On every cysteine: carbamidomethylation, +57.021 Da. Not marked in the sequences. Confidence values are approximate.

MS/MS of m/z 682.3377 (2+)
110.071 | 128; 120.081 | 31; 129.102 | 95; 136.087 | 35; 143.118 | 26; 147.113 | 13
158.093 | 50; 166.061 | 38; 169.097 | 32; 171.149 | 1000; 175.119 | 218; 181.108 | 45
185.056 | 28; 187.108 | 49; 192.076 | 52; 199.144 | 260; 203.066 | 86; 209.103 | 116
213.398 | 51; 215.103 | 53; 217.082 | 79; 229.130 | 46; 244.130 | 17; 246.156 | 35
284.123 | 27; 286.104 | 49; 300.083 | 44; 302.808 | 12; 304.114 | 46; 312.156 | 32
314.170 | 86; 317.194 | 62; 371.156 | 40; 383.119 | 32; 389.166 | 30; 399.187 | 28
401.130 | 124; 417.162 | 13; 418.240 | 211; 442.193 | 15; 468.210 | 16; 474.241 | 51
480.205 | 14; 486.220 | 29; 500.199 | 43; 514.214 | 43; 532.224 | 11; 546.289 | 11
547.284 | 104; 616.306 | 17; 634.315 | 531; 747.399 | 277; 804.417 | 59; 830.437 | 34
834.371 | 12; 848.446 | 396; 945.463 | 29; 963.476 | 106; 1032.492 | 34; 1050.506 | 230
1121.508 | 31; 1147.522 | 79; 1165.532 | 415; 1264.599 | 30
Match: VVDSDTISETAAR
ID confidence: 99%
Formula: C55H94N16O24 | Monoisotopic mass: 1362.6627 Da | Intensity explained: 78% | Bond coverage: 12 of 12 | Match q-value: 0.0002 | Protein match: Heat shock protein 104 (HSP104, P31539) | Position in protein: 540-552 | Taxon: Saccharomyces cerevisiae | Precursor neutral mass: 1362.661 Da | Cleavage: one end was not made by the enzyme | Order not fixed by the main ion series: none
Ion assignments:
110.071 | 128 [unassigned]; 120.081 | 31 [unassigned]; 129.102 | 95 [unassigned]; 136.087 | 35 [unassigned]; 143.118 | 26 [unassigned]; 147.113 | 13 [unassigned]
158.093 | 50 [y1-NH3]; 166.061 | 38 [unassigned]; 169.097 | 32 [unassigned]; 171.149 | 1000 [a2]; 175.119 | 218 [y1]; 181.108 | 45 [unassigned]
185.056 | 28 [internal-DS-H2O]; 187.108 | 49 [internal-VD-CO]; 192.076 | 52 [unassigned]; 199.144 | 260 [b2]; 203.066 | 86 [internal-DS]; 209.103 | 116 [unassigned]
213.398 | 51 [unassigned]; 215.103 | 53 [internal-VD]; 217.082 | 79 [internal-DT]; 229.130 | 46 [y2-NH3]; 244.130 | 17 [internal-TAA]; 246.156 | 35 [y2]
284.123 | 27 [unassigned]; 286.104 | 49 [internal-SDT-H2O]; 300.083 | 44 [unassigned]; 302.808 | 12 [unassigned]; 304.114 | 46 [internal-SDT]; 312.156 | 32 [unassigned]
314.170 | 86 [b3]; 317.194 | 62 [y3]; 371.156 | 40 [unassigned]; 383.119 | 32 [unassigned]; 389.166 | 30 [internal-SETA]; 399.187 | 28 [unassigned]
401.130 | 124 [unassigned]; 417.162 | 13 [internal-VDSD]; 418.240 | 211 [y4]; 442.193 | 15 [unassigned]; 468.210 | 16 [unassigned]; 474.241 | 51 [unassigned]
480.205 | 14 [unassigned]; 486.220 | 29 [unassigned]; 500.199 | 43 [unassigned]; 514.214 | 43 [unassigned]; 532.224 | 11 [unassigned]; 546.289 | 11 [unassigned]
547.284 | 104 [y5]; 616.306 | 17 [y6-H2O]; 634.315 | 531 [y6]; 747.399 | 277 [y7]; 804.417 | 59 [unassigned]; 830.437 | 34 [y8-H2O]
834.371 | 12 [unassigned]; 848.446 | 396 [y8]; 945.463 | 29 [y9-H2O]; 963.476 | 106 [y9]; 1032.492 | 34 [y10-H2O]; 1050.506 | 230 [y10]
1121.508 | 31 [unassigned]; 1147.522 | 79 [y11-H2O]; 1165.532 | 415 [y11]; 1264.599 | 30 [y12]

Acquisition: The specimen is from Saccharomyces cerevisiae. Experimental condition: medium: YPD. Proteolysis: trypsin. The spectra were recorded on Q Exactive HF.